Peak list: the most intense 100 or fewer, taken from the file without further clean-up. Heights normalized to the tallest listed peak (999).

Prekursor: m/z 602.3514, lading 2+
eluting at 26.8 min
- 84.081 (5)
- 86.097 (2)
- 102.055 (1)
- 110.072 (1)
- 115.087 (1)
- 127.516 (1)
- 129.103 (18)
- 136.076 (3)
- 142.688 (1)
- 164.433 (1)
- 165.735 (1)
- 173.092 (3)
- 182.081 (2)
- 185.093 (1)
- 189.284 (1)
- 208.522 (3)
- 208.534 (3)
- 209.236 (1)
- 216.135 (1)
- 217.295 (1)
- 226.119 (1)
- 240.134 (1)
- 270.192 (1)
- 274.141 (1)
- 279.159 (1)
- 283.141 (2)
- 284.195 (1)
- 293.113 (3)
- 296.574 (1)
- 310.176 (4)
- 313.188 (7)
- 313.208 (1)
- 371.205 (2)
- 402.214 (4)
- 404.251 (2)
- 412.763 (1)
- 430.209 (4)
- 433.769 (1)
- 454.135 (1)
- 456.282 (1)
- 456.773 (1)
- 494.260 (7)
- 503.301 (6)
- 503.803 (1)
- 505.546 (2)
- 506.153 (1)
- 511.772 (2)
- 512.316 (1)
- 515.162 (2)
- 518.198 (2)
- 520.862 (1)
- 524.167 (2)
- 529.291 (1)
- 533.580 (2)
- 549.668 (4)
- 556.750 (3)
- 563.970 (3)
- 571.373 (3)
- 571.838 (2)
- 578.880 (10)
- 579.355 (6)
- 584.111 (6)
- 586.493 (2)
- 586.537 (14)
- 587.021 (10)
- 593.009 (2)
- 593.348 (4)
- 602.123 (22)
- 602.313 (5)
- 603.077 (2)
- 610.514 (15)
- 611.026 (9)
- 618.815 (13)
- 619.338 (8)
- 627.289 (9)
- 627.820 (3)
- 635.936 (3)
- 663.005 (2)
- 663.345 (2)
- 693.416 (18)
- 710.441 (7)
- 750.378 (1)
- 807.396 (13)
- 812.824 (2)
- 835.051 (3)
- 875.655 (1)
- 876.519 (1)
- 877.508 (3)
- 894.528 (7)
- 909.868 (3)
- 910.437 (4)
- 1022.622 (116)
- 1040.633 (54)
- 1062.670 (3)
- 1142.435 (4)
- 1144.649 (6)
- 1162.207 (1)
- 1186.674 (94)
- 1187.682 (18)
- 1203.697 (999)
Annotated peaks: 182.081 = y1 +Y | 310.176 = y2 +K | 494.260 = y4 +PS | 313.208 = b2 +RR | 710.441 = b6 | 404.251 = b7 2+ +P | 894.528 = b8 +S | 1022.622 = b9 +K | 693.416 = b6-NH3 | 876.519 = b8-H2O | 877.508 = b8-NH3 | 503.301 = b9-NH3 2+ | 593.348 = precursor-H2O 2+ | 1203.697 = precursor | 84.081 = K-NH3 immonium | 86.097 = L/I immonium | 136.076 = Y immonium | 503.803 = b9-NH3 2+ 13C
Peptide: RRLGVQPSKY
Confidence: 0.60
Runners-up: -

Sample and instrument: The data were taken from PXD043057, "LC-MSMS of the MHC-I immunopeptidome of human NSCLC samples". Species of origin: Homo sapiens. The sample: material: lung tumor tissue; clinical group: non-small cell lung carcinoma; extract: MHC class I immunoprecipitation (W6/32), eluted peptides. No protease was used to prepare these peptides. These spectra were measured on orbitrap.